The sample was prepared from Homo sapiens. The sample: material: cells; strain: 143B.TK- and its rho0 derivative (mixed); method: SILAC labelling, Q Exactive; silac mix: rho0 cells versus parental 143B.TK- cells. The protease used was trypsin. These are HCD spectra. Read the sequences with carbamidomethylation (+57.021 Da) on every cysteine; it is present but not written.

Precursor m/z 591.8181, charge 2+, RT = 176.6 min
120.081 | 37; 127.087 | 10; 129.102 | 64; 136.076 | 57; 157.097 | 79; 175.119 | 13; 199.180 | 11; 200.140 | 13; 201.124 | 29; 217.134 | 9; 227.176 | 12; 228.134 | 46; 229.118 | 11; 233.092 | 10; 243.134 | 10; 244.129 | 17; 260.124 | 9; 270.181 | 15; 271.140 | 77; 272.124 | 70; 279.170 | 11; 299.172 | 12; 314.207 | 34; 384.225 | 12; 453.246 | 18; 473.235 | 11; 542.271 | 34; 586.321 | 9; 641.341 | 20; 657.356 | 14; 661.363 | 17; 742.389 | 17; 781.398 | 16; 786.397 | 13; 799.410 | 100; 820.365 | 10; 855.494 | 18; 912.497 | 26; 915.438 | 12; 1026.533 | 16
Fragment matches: 175.119: y1 +R, 542.271: y4 +GFY, 641.341: y5 +V, 742.389: y6 +T, 799.410: y7 +G, 912.497: y8 +L, 1026.533: y9 +N, 157.097: b1 +[Carbamyl]-L, 271.140: b2 +N, 384.225: b3 +L, 781.398: y7-18, 129.102: a1, 200.140: NL-28 internal, 201.124: TV internal, 228.134: NL internal, 120.081: immonium F, 136.076: immonium Y
Proposed sequence: [Carbamyl]-LNLGTVGFYR (confidence 0.99)
Mods: carbamylation on the N-terminus
Precursor mass error: +2.0 ppm
Bonds covered: 7 of 9
Source protein: Puromycin-sensitive aminopeptidase (NPEPPS, P55786)
Protein's organism: Homo sapiens
Observed mass: 1181.622 Da
Order not fixed by the main ion series: G7-Y9